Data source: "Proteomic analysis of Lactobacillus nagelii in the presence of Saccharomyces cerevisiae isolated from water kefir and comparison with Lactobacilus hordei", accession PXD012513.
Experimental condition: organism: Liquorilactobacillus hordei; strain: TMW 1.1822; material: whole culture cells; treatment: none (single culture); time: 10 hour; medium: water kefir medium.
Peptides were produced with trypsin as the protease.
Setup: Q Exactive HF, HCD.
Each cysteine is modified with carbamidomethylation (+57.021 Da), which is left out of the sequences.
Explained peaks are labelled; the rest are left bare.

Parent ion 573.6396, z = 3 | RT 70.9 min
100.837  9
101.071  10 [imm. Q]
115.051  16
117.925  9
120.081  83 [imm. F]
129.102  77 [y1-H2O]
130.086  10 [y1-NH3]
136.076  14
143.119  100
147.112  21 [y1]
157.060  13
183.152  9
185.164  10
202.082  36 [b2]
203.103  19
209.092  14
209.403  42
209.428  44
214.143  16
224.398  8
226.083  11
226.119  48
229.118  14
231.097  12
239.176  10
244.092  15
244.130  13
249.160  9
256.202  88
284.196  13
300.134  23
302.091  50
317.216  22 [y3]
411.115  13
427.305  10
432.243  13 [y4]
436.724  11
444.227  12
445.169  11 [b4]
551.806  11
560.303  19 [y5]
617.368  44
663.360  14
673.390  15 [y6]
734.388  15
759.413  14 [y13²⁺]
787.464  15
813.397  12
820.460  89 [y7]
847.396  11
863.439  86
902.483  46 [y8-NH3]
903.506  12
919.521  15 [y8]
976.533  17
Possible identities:
- SNQDINKVFIQDGLK | 0.99
Monoisotopic mass: 1717.8999 Da | Share of listed intensity explained: 34%